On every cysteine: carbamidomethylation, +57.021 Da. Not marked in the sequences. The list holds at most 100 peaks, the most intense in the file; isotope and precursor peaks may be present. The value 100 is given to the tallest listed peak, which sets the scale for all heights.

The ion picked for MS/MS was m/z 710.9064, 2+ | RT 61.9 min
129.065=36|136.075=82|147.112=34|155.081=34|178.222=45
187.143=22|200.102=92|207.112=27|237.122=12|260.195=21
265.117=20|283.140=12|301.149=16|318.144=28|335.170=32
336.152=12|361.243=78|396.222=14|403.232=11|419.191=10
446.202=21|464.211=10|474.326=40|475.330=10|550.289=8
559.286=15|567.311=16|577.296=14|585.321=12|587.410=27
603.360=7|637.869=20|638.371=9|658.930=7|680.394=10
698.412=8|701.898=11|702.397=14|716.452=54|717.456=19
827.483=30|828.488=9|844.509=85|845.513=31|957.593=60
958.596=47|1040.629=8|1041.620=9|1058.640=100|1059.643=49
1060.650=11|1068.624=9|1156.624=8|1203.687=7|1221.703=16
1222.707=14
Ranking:
1. GAAYTLQELLTIK (prob. 99%)
Modifications: none
Intensity explained: 79%
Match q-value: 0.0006
Taxon: Mycolicibacterium smegmatis
Measured neutral mass: 1419.798 Da
Explained peaks: [(1058.640, "y9"), (200.102, "b3"), (844.509, "y7"), (136.075, "immonium Y"), (361.243, "y3"), (957.593, "y8"), (716.452, "y6"), (1059.643, "y9 13C"), (958.596, "y8 13C"), (474.326, "y4"), (129.065, "b2"), (147.112, "y1"), (845.513, "y7 13C"), (827.483, "y7-NH3"), (318.144, "internal AYT-H2O"), (587.410, "y5"), (260.195, "y2"), (446.202, "b5-H2O"), (265.117, "internal YT"), (637.869, "y11-H2O++"), (717.456, "y6 13C"), (1221.703, "y10"), (559.286, "b6-H2O"), (702.397, "precursor-H2O++ 13C"), (1222.707, "y10 13C"), (577.296, "b6"), (237.122, "internal YT-CO"), (336.152, "internal AYT"), (701.898, "precursor-H2O++"), (1060.650, "y9 13C2"), (475.330, "y4 13C"), (464.211, "b5"), (1041.620, "y9-NH3"), (638.371, "y11-H2O++ 13C"), (828.488, "y7-NH3 13C"), (1040.629, "y9-H2O"), (1203.687, "y10-H2O")]

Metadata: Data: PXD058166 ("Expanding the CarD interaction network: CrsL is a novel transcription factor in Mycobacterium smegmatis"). The sample analysed here came from Mycolicibacterium smegmatis. The sample: material: cells; genotype: CarD-FLAG; treatment: anhydrotetracycline induction; dose: 1 ng/mL anhydrotetracycline; time: exponential phase (6 h); medium: Middlebrook 7H9 with 0.2% glycerol and 0.05% Tween 80; extract: anti-FLAG immunoprecipitation eluate. Proteolytic enzyme: trypsin. Instrument used: Orbitrap Fusion Lumos. Fragmentation used: HCD.